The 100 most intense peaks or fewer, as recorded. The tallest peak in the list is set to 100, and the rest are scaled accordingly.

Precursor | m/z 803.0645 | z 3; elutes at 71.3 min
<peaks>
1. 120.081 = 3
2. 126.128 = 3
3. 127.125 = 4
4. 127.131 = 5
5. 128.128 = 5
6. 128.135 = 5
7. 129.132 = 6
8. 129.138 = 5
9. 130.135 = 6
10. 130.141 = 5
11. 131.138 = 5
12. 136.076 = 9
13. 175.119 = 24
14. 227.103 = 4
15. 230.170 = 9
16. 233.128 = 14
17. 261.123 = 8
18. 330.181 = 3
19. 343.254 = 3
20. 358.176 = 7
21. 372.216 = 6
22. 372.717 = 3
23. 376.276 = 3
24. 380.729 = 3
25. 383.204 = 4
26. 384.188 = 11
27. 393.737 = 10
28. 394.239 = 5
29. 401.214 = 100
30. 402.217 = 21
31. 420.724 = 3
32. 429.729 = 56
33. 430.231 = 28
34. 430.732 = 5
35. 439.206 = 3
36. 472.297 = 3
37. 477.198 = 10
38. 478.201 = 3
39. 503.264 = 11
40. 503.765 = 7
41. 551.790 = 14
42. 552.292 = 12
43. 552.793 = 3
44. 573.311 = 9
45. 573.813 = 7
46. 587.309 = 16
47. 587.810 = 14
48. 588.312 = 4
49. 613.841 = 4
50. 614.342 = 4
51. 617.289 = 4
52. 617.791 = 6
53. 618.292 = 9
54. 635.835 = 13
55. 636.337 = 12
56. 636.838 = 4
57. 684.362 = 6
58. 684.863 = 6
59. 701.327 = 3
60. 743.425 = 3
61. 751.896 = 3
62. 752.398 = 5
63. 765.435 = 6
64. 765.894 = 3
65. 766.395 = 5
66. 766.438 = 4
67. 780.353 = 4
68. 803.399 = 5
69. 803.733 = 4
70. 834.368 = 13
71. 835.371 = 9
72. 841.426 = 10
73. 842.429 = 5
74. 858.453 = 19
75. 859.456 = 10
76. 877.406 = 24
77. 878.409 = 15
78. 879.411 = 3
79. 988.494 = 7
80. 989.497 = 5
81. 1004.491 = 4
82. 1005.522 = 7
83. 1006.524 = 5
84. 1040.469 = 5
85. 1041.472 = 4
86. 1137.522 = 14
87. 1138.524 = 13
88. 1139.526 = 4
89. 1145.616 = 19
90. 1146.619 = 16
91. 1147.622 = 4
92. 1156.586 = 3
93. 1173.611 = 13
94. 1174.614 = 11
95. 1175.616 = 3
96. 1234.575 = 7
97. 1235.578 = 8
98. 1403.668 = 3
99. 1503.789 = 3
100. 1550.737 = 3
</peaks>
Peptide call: (tmt)-IERDDFPAPPYPYTDPER
Probability: 0.99
Modifications: a TMT 6/10/11-plex tag on the N-terminus
Molecular formula: C107[13C]4H160N25[15N]O34
Monoisotopic mass: 2406.1695 Da
Precursor mass error: +0.9 ppm
Bond coverage: 14 of 17
Residues the ladder does not order: R3-D4, T14-D15, P16-E17
Labelled peaks: y3 (401.214), b5^2 (429.729), b5^2 iso1 (430.231), y7 (877.406), y1 (175.119), y3 iso1 (402.217), b5 (858.453), a8 (1145.616), b8^2 (587.309), a8 iso1 (1146.619), y7 iso1 (878.409), b7^2 (551.790), y9 (1137.522), int(PY-CO) (233.128), b8^2 iso1 (587.810), y9 iso1 (1138.524), b9^2 (635.835), b8 (1173.611), b7^2 iso1 (552.292), b9^2 iso1 (636.337), b8 iso1 (1174.614), y3-NH3 (384.188), b6^2 (503.264), b5-NH3 (841.426), b5 iso1 (859.456), int(PYTD) (477.198), int(PPYPY) (618.292), imm Y (136.076), whole tag (230.170), y10 iso1 (1235.578), int(PY) (261.123), int(PPY) (358.176), y10 (1234.575), b6^2 iso1 (503.765), b6-NH3 (988.494), b6 (1005.522), y10^2 (617.791), b10^2 iso1 (684.863), b4^2 (372.216), reporter ion (129.132), b10^2 (684.362), reporter ion (130.135), reporter ion (130.141), reporter ion (127.131), reporter ion (128.135), reporter ion (129.138), b5-NH3 iso1 (842.429), reporter ion (131.138), reporter ion (128.128), b11^2 iso1 (766.395), y8 (1040.469), b5^2 iso2 (430.732), b6 iso1 (1006.524), b6-NH3 iso1 (989.497), y6 (780.353), int(PE) (227.103), a8 iso2 (1147.622), y8 iso1 (1041.472), reporter ion (127.125), y3-H2O (383.204), y5 (617.289), b8^2 iso2 (588.312), b9^2 iso2 (636.838), y9 iso2 (1139.526), b11^2 (765.894), reporter ion (126.128), b2 (472.297), b5-H2O^2 (420.724), y7 iso2 (879.411), imm F (120.081), y7^2 (439.206), b1 (343.254), b7^2 iso2 (552.793), b8 iso2 (1175.616), int(PYTD) iso1 (478.201), b8-NH3 (1156.586), b4 (743.425), b4^2 iso1 (372.717)

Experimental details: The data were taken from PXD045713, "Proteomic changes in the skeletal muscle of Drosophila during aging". Source species: Drosophila melanogaster. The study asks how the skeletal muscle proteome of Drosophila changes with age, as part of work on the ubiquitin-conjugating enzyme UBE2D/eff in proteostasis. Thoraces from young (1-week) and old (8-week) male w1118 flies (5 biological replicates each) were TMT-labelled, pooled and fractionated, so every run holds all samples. Sample details: run type: fraction series; strain: w1118; material: thorax (skeletal muscle), male; mixed conditions: age 1 week and 8 weeks; fraction: 7. The proteins underwent trypsin digestion. The instrument in this experiment was Orbitrap Fusion; ions were fragmented by HCD.